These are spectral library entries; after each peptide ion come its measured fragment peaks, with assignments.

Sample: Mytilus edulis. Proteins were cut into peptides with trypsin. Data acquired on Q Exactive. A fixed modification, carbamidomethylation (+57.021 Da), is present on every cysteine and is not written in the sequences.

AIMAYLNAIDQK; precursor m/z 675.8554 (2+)
- {101.07, 0.05} (Q immonium)
- {104.05, 0.37} (M immonium)
- {110.07, 0.19}
- {120.08, 0.15}
- {129.10, 0.23} (y1-H2O)
- {130.07, 0.05}
- {130.09, 0.13} (y1-NH3)
- {133.04, 0.06}
- {136.07, 0.71} (Y immonium)
- {147.11, 0.17} (y1)
- {157.13, 1.00} (a2)
- {158.09, 0.06} (internal NA-CO)
- {173.13, 0.07}
- {175.09, 0.16} (internal MA-CO)
- {175.12, 0.15}
- {185.13, 0.75} (b2)
- {186.09, 0.07} (internal NA)
- {199.07, 0.05}
- {201.12, 0.06}
- {203.08, 0.18} (internal MA)
- {207.11, 0.10} (internal AY-CO)
- {211.14, 0.05}
- {213.09, 0.09}
- {227.07, 0.05}
- {228.13, 0.07} (internal LN)
- {235.11, 0.10} (internal AY)
- {244.09, 0.05} (internal DQ)
- {245.07, 0.12}
- {245.13, 0.06} (internal IM)
- {249.16, 0.11} (internal YL-CO)
- {257.16, 0.13} (y2-H2O)
- {258.14, 0.23} (y2-NH3)
- {260.20, 0.09}
- {271.15, 0.16}
- {274.12, 0.05}
- {275.17, 0.26} (y2)
- {277.15, 0.07} (internal YL)
- {299.17, 0.17} (internal LNA)
- {303.17, 0.05}
- {316.17, 0.33} (b3)
- {344.16, 0.07}
- {348.19, 0.06} (internal AYL)
- {355.16, 0.05}
- {366.15, 0.23} (internal MAY)
- {373.17, 0.06} (y3-NH3)
- {387.20, 0.13} (b4)
- {390.20, 0.40} (y3)
- {419.23, 0.05}
- {437.19, 0.08}
- {462.23, 0.12} (internal AYLN)
- {503.28, 0.18} (y4)
- {533.27, 0.08}
- {574.32, 0.22} (y5)
- {664.31, 0.07}
- {671.33, 0.09} (y6-NH3)
- {688.36, 0.46} (y6)
- {801.45, 0.36} (y7)
- {815.38, 0.08}
- {872.40, 0.38}
- {887.46, 0.13}
- {888.45, 0.05}
- {964.51, 0.42} (y8)
- {1035.54, 0.39} (y9)
- {1166.58, 0.23} (y10)
Conf.: 99%

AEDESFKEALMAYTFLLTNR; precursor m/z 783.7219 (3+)
- {163.36, 0.07}
- {168.20, 0.08}
- {171.11, 0.09}
- {175.12, 0.41} (y1)
- {186.09, 0.16}
- {204.13, 0.10}
- {207.11, 0.15} (internal SF-CO)
- {212.62, 0.08}
- {215.14, 0.10} (internal LT)
- {217.08, 0.13} (internal ES)
- {221.13, 0.13}
- {235.11, 0.55} (internal SF)
- {261.72, 0.10}
- {286.14, 0.09}
- {299.17, 0.19}
- {302.38, 0.09}
- {318.14, 0.12}
- {334.14, 0.11}
- {341.15, 0.11}
- {343.47, 0.11}
- {390.21, 0.43} (y3)
- {408.45, 0.11}
- {465.01, 0.12}
- {473.28, 0.20}
- {503.29, 0.69} (y4)
- {616.37, 0.80} (y5)
- {644.33, 0.11}
- {673.40, 0.17}
- {744.43, 0.53}
- {763.44, 1.00} (y6)
- {795.36, 0.21}
- {796.35, 0.12}
- {807.36, 0.15}
- {864.49, 0.88} (y7)
- {900.53, 0.19}
- {1007.43, 0.48} (b9)
- {1009.55, 0.16} (y8-H2O)
- {1015.54, 0.49}
- {1027.55, 0.80} (y8)
- {1098.59, 0.48} (y9)
- {1120.51, 0.57} (b10)
- {1121.53, 0.58}
- {1323.59, 0.14}
- {1514.02, 0.14}
- {1771.48, 0.13}
- {1783.73, 0.15}
Conf.: 99%